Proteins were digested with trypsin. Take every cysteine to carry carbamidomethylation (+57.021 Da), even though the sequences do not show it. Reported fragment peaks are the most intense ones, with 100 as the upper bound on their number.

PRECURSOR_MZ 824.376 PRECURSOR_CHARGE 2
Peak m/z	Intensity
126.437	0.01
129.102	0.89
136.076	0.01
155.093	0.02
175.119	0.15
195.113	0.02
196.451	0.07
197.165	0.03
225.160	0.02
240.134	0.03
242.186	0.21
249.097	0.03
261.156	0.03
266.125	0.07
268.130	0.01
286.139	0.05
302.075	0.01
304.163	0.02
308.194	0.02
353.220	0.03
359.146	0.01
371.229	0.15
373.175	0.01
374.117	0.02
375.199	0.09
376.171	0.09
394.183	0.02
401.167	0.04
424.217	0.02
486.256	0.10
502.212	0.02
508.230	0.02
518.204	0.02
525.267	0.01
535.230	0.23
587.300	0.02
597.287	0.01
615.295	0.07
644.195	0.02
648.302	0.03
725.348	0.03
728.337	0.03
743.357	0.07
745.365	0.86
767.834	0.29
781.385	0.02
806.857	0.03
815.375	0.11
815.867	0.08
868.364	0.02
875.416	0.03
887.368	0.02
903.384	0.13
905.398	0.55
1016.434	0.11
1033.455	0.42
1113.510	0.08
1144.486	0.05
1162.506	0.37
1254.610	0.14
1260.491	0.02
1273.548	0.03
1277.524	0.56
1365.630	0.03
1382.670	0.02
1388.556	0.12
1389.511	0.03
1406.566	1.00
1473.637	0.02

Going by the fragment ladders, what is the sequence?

Precursor at m/z 824.376 and 2+, hence neutral mass 1646.737 Da.

y series from the C-terminal end, starting value H2O + H+ (19.018):
y1 175.119: +156.101 = R
y2 304.163: +129.044 = E
y3 375.199: +71.036 = A
y4 535.230: +160.031 = C(+57.02)
y6 745.365: +210.135 = a gap (could be L/I + P, in either order)
y7 905.398: +160.033 = C(+57.02)
y8 1033.455: +128.057 = Q
y9 1162.506: +129.051 = E
y10 1277.524: +115.018 = D
y11 1406.566: +129.042 = E
How far from the last y ion to MH+? 241.18 = a gap (could be K + L/I, in either order)

b ions in order from the N-terminus, measured from a proton (1.007):
b2 242.186: +241.179 = a gap (could be K + L/I, in either order)
b3 371.229: +129.043 = E
b4 486.256: +115.027 = D
b5 615.295: +129.039 = E
b6 743.357: +128.062 = Q
b7 903.384: +160.027 = C(+57.02)
b9 1113.510: +210.126 = a gap (could be L/I + P, in either order)
b10 1273.548: +160.038 = C(+57.02)
b12 1473.637: +200.089 = a gap (could be A + E, in either order)
Step from the final b ion to the whole peptide (MH+ - H2O): 156.10 = R

Putting the steps together: [gap 241.179]EDEQC[gap 210.126]CAER. This is not a full sequence.

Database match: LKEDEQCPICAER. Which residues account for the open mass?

241.179 Da is LK, whose residues add up to 241.179.
210.126 Da is PI, whose residues add up to 210.137.
Total: 1646.739 Da calculated, 1646.737 Da from the precursor.

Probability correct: 99%
Fragment matches:
y1: 175.119
b2-NH3: 225.160
b2: 242.186
y2: 304.163
b3-H2O: 353.220
b3: 371.229
int(EDE): 374.117
y3: 375.199
b4: 486.256
int(KEDE): 502.212
y8-H2O^2: 508.230
y4-NH3: 518.204
y4: 535.230
a5: 587.300
b5-H2O: 597.287
b5: 615.295
b6-H2O: 725.348
y6-NH3: 728.337
b6: 743.357
y6: 745.365
y12^2: 767.834
precursor-H2O^2: 815.375
precursor-NH3^2: 815.867
b7: 903.384
y7: 905.398
y8-NH3: 1016.434
y8: 1033.455
b9: 1113.510
y9-H2O: 1144.486
y9: 1162.506
y10-NH3: 1260.491
b10: 1273.548
y10: 1277.524
y11-H2O: 1388.556
y11: 1406.566
b12: 1473.637
Probable second peptide in the scan: HQQPNAQATFTYNK (2+), giving y2 261.156, b2 266.125, b3 394.183, y3 424.217, y4 525.267, b8 875.416, y11 1254.610, y12 1382.670